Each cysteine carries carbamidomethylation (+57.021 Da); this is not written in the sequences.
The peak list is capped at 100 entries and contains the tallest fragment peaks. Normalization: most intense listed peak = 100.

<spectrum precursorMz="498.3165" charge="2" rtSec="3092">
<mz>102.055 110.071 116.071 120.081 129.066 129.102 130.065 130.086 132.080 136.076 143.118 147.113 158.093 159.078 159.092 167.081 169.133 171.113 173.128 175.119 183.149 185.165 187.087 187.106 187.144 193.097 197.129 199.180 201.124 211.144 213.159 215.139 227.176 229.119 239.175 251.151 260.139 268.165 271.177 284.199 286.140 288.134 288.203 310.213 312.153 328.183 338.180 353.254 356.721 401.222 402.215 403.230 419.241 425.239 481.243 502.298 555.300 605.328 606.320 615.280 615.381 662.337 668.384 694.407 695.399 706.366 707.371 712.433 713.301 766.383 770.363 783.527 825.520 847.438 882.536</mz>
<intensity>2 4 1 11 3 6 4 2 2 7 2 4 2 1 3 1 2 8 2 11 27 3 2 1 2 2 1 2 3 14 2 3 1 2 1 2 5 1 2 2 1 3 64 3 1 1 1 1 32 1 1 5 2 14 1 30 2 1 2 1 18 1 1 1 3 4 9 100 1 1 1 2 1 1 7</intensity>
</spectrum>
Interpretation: LGIPIVDIR, high
Theoretical neutral mass: 994.6175 Da
Cleavages seen: 8 of 8
Precursor neutral mass: 994.618 Da
Order taken from the database: none
Fragment assignments:
mz,ion
143.118,a2
158.093,y1-NH3
171.113,b2
175.119,y1
183.149,int IP-CO
185.165,int IV-CO
201.124,int DI-CO
211.144,int IP
213.159,int IV
229.119,int DI
268.165,int GIP
271.177,y2-NH3
284.199,b3
288.203,y2
310.213,int PIV
356.721,y6^2+
403.230,y3
425.239,int PIVD
502.298,y4
615.381,y5
712.433,y6
825.520,y7
882.536,y8

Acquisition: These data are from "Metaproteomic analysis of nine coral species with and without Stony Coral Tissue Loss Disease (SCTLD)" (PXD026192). Conditions of this sample: organism: Dichocoenia stokesii; material: coral nubbin (tissue with skeleton). Protease: trypsin. Which instrument? Orbitrap Fusion Lumos.